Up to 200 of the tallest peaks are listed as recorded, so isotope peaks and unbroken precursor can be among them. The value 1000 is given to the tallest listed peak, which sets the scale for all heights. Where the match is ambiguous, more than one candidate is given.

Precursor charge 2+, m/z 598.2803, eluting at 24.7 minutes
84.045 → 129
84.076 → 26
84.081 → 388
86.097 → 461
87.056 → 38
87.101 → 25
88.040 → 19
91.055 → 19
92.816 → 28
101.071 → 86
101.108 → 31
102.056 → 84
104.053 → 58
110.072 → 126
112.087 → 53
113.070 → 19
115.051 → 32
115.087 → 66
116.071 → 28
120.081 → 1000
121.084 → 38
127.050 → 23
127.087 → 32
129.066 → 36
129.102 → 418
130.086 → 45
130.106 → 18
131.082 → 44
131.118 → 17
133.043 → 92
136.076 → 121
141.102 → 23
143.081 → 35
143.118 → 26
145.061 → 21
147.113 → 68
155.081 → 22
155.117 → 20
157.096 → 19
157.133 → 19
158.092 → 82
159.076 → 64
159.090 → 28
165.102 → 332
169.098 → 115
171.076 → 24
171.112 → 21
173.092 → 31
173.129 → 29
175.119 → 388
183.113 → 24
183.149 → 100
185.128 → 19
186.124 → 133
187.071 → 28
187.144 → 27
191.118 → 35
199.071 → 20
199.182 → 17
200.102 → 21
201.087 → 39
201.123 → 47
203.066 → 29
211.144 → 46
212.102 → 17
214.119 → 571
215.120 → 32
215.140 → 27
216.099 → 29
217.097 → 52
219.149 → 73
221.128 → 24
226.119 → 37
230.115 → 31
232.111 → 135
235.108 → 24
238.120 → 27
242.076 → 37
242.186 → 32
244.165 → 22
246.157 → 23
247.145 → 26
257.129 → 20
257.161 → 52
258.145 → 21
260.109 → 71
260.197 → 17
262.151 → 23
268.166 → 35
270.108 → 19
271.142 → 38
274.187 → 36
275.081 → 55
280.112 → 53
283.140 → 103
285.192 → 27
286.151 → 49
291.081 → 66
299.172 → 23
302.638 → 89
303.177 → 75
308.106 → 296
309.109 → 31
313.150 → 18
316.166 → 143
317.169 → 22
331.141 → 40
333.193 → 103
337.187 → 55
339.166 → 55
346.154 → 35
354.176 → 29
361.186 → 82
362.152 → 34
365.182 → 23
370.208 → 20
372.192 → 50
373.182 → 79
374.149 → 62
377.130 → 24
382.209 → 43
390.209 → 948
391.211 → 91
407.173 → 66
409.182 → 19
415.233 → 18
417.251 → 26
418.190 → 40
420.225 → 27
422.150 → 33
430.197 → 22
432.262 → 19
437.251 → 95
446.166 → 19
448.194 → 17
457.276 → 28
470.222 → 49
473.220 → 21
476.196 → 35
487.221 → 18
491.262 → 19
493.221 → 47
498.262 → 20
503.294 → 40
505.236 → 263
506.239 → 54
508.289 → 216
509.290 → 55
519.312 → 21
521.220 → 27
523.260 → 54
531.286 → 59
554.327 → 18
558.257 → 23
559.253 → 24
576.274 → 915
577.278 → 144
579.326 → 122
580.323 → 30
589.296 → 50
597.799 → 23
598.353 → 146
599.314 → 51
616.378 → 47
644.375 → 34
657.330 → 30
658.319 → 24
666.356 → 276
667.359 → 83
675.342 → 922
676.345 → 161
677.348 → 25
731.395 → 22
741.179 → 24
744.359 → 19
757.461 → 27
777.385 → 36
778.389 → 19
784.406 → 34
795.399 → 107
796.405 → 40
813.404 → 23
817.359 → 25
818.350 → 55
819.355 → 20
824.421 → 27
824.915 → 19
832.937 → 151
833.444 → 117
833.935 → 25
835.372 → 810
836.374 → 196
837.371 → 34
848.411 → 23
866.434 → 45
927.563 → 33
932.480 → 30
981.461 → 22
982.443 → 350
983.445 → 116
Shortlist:
- GGVFC[Carbamidomethyl]VADSGAR (almost certain, 99%)
Modified residues: carbamidomethylation on C5
Calculated mass: 1194.5452 Da
Precursor mass error: +0.7 ppm
Share of listed intensity explained: 57%
Cleavages seen: 10 of 11
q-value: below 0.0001
Protein match: N acetylgalactosamine kinase (A0A068YA71)
Residues: 235-246
Observed mass: 1194.546 Da
Order not fixed by the main ion series: none
Explained peaks: 120.081 = imm F | 390.209 = y4 | 675.342 = y7 | 576.274 = y6 | 835.372 = y8 | 214.119 = b3 | 129.102 = internal GV-CO | 175.119 = y1 | 982.443 = y9 | 308.106 = internal FC[Carbamidomethyl] | 505.236 = y5 | 836.374 = y8 iso1 | 676.345 = y7 iso1 | 577.278 = y6 iso1 | 186.124 = a3 | 983.445 = y9 iso1 | 333.193 = a4 | 133.043 = imm C(cam) | 391.211 = y4 iso1 | 101.071 = internal GA-CO | 158.092 = y1-NH3 | 361.186 = b4 | 373.182 = y4-NH3 | 303.177 = y3 | 219.149 = internal VF-CO | 407.173 = internal VFC[Carbamidomethyl] | 159.076 = internal AD-CO | 818.350 = y8-NH3 | 506.239 = y5 iso1 | 280.112 = internal FC[Carbamidomethyl]-CO | 112.087 = imm R-NH3 | 286.151 = y3-NH3 | 493.221 = a5 | 418.190 = y8²⁺ | 331.141 = internal C[Carbamidomethyl]VA | 87.056 = a2 | 121.084 = imm F iso1 | 129.066 = internal GA | 837.371 = y8 iso2 | 215.120 = b3 iso1 | 115.051 = b2 | 309.109 = internal FC[Carbamidomethyl] iso1 | 657.330 = y7-H2O | 203.066 = internal DS | 216.099 = internal SGA | 187.071 = internal AD | 521.220 = b5 | 143.118 = internal VA-CO | 247.145 = internal VF | 677.348 = y7 iso2 | 817.359 = y8-H2O | 658.319 = y7-NH3 | 558.257 = y6-H2O | 127.050 = internal SG-H2O | 246.157 = y2 | 171.112 = internal VA | 145.061 = internal SG | 819.355 = y8-NH3 iso1 | 157.096 = internal GV | 409.182 = y8-H2O²⁺ | 88.040 = imm D | 487.221 = y5-H2O | 130.106 = internal GV-CO iso1
Looks chimeric with: IKNTPLGSDAESAAYVR/3 at m/z 597.98, with 242.186 = b2 | 274.187 = y2 | 437.251 = y3 | 457.276 = b4 | 508.289 = y4 | 554.327 = b5 | 579.326 = y5 | 666.356 = y6 | 795.399 = y7 | 866.434 = y8 | 981.461 = y9

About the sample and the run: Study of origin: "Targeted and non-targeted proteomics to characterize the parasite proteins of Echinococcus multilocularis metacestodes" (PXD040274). The sample originates from Echinococcus multilocularis. Recorded for this sample: material: metacestode vesicle tissue; method: nanoLC C18, Q Exactive, data-dependent label-free. Digested with trypsin. The method of fragmentation was HCD.